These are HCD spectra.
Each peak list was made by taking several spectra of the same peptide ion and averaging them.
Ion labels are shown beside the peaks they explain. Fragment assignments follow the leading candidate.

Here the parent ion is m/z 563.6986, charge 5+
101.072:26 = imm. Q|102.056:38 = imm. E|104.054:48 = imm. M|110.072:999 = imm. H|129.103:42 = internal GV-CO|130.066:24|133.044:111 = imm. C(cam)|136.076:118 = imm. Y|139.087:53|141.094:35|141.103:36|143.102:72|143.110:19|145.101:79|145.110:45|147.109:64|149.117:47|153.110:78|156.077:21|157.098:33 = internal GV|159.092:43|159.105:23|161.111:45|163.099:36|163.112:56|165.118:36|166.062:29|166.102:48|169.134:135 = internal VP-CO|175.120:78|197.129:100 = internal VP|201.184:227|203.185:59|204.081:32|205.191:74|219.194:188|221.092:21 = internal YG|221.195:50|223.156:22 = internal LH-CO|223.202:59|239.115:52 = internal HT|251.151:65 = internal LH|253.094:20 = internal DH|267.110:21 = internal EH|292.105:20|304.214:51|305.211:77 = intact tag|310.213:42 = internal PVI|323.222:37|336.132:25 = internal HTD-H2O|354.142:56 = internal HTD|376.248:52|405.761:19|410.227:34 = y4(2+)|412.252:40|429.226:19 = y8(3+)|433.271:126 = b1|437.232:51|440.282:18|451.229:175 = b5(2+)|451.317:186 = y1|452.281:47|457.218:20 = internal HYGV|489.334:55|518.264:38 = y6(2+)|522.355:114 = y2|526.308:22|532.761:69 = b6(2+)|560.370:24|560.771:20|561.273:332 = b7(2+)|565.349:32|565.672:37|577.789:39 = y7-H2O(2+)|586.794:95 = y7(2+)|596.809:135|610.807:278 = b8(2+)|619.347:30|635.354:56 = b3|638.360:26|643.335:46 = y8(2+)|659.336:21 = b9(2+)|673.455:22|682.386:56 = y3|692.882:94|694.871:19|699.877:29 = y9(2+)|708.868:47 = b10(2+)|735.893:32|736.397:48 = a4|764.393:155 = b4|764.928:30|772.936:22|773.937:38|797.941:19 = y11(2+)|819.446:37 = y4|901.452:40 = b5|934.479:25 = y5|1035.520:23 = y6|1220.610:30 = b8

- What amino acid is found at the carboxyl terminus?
  K, that is, lysine.

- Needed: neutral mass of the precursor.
  M = (m/z − 1.00728) × 5 = 2813.457 Da.

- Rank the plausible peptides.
  [iTRAQ8plex]-QMAEHYGVPVILHTDHC[Carbamidomethyl]AK[iTRAQ8plex]
Match confidence: confident, 99%
Runners-up: n/a